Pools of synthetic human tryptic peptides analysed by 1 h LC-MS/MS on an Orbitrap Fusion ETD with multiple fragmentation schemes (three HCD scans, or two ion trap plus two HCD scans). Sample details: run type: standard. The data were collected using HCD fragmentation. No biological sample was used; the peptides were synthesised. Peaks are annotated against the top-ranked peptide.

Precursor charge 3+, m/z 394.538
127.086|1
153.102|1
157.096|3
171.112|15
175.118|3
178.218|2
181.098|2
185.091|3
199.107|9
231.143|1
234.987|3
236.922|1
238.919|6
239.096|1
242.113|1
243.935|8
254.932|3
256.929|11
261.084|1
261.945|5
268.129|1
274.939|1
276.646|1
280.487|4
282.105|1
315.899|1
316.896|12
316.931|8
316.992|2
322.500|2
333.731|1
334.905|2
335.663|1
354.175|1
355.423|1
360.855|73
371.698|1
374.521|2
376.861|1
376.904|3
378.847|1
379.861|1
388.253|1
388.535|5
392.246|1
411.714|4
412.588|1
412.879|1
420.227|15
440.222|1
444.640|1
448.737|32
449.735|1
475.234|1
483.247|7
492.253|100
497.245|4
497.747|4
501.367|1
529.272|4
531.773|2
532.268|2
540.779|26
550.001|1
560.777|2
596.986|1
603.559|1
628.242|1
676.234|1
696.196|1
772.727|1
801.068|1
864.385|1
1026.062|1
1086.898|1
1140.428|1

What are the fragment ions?
PS-CO internal 157.096, a2 171.112, y1 175.118, b2-H2O 181.098, PS internal 185.091, b2 199.107, PSG internal 242.113, b3-H2O 268.129, y10(3+) 360.855, y6(2+) 371.698, parent-H2O(3+) 388.535, y7-NH3(2+) 411.714, y7(2+) 420.227, y8(2+) 448.737, y9-H2O(2+) 483.247, y9(2+) 492.253, y4 529.272, y10-H2O(2+) 531.773, y10-NH3(2+) 532.268, y10(2+) 540.779

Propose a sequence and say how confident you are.
TPSGPGRPQER, near certain